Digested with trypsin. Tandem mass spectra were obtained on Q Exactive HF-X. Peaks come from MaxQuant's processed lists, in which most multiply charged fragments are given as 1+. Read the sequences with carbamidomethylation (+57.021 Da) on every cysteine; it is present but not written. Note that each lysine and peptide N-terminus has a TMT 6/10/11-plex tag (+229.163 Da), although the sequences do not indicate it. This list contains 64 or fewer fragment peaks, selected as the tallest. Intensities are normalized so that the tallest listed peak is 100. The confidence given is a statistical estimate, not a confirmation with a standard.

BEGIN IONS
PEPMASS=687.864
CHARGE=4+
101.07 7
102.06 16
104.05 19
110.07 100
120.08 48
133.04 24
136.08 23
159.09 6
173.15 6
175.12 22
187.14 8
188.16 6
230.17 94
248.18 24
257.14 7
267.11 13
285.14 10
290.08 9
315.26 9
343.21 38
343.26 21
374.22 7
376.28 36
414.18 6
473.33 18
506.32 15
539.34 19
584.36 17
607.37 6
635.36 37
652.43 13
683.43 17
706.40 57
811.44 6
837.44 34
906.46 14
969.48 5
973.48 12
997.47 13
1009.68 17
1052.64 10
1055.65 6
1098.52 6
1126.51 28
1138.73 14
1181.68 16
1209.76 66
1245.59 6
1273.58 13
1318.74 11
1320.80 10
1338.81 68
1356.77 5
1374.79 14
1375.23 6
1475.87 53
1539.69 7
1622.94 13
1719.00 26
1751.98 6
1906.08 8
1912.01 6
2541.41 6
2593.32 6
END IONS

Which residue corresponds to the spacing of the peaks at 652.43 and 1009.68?
The difference is 357.25, which corresponds to lysine (K) with a TMT 6/10/11-plex tag, residue mass 357.26.

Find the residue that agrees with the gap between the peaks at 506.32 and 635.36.
The interval measures 129.04 and matches glutamate (E), residue mass 129.04.

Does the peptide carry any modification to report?
No modifications to list.

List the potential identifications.
LYEAMCEFHEAEKLYK
Reliability: 99%

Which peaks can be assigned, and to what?
102.06 is imm. E, 104.05 is imm. M, 110.07 is imm. H, 120.08 is imm. F, 133.04 is imm. C(cam), 136.08 is imm. Y, 230.17 is intact tag, 257.14 is internal FH-28, 267.11 is internal HE, 285.14 is internal FH, 290.08 is internal CE, 315.26 is a1, 343.26 is b1, 376.28 is y1, 414.18 is internal EFH, 506.32 is b2, 539.34 is y2, 607.37 is a3, 635.36 is b3, 652.43 is y3, 706.40 is b4, 837.44 is b5, 969.48 is a6, 997.47 is b6, 1009.68 is y4, 1098.52 is a7, 1126.51 is b7, 1138.73 is y5, 1209.76 is y6, 1245.59 is a8, 1273.58 is b8, 1320.80 is y7-18, 1338.81 is y7, 1475.87 is y8, 1539.69 is b10, 1622.94 is y9, 1751.98 is y10, 1912.01 is y11